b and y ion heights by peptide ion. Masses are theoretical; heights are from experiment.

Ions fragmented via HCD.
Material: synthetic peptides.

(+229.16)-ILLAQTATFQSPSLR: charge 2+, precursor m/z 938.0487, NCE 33
343.254|100 "b1"
456.338|84 "b2"
569.422|69 "b3"
640.460|44 "b4"
1306.675|40 "y12"
1532.843|29 "y14"
768.518|27 "b5"
175.119|26 "y1"
1419.759|26 "y13"
1107.579|25 "y10"
1235.638|23 "y11"
1006.532|20 "y9"
472.288|19 "y4"
935.495|16 "y8"
559.320|15 "y5"
869.566|15 "b6"
940.603|13 "b7"
1041.651|12 "b8"
834.447|9 "y7"
687.378|7 "y6"
1316.778|7 "b10"
1403.810|6 "b11"
288.203|3 "y2"
1188.719|3 "b9"
1700.978|2 "b14"

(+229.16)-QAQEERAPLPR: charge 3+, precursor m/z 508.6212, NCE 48
358.229|100 "b1"
175.119|94 "y1"
272.172|81 "y2"
482.309|71 "y4"
429.266|66 "b2"
486.259|57 "b6²⁺"
553.346|38 "y5"
557.324|38 "b3"
419.748|26 "y7²⁺"
355.227|25 "y6²⁺"
686.367|22 "b4"
385.256|13 "y3"
521.778|13 "b7²⁺"
241.658|12 "y4²⁺"
815.410|10 "b5"
570.304|7 "b8²⁺"
583.817|4 "y10²⁺"
626.846|3 "b9²⁺"
675.372|3 "b10²⁺"

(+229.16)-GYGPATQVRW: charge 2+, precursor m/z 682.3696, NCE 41
507.276|100 "b3"
675.366|71 "b5"
287.192|39 "b1"
776.414|35 "b6"
450.255|32 "b2"
904.473|30 "b7"
914.484|15 "y8"
361.198|12 "y2"
857.463|10 "y7"
604.329|8 "b4"
689.373|7 "y5"
580.325|6 "b9²⁺"
460.267|5 "y3"
588.325|5 "y4"
760.410|5 "y6"
205.097|4 "y1"
1077.548|4 "y9"

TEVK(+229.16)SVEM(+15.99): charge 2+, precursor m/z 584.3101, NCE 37
166.053|100 "y1"
774.456|91 "b5"
231.098|76 "b2"
687.424|66 "b4"
873.524|54 "b6"
295.096|26 "y2"
1002.567|20 "b7"
838.454|19 "y5"
344.216|13 "b4²⁺"
330.166|11 "b3"
387.732|10 "b5²⁺"
937.523|7 "y6"
437.266|5 "b6²⁺"

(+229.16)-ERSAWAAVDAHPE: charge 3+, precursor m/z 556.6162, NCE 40
608.320|100 "b9²⁺"
245.113|83 "y2"
501.272|17 "b7²⁺"
643.838|17 "b10²⁺"
1215.632|17 "b9"
465.753|10 "b6²⁺"
550.806|8 "b8²⁺"
148.060|4 "y1"
1001.537|4 "b7"
430.235|3 "b5²⁺"
930.500|3 "b6"
1286.669|3 "b10"
258.161|2 "b2²⁺"
382.172|1 "y3"
515.314|1 "b2"
568.236|1 "y5"
673.383|1 "b4"
712.368|1 "b11²⁺"
859.462|1 "b5"

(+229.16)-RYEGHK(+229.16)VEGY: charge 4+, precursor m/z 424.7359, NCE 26
410.577|100 "b6³⁺"
486.614|64 "b8³⁺"
505.621|52 "b9³⁺"
443.599|41 "b7³⁺"
182.081|33 "y1"
291.491|29 "b5³⁺"
436.732|18 "b5²⁺"
239.103|15 "y2"
339.692|4 "b3²⁺"
368.203|4 "b4²⁺"
481.269|3 "y6²⁺"
615.361|3 "b6²⁺"
368.145|2 "y3"
340.189|1 "y7³⁺"

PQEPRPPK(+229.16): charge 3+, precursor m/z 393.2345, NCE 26
540.822|100 "y7²⁺"
412.271|82 "y5²⁺"
476.793|44 "y6²⁺"
226.119|19 "b2"
376.276|11 "y1"
355.161|8 "b3"
570.381|7 "y3"
285.694|5 "y3²⁺"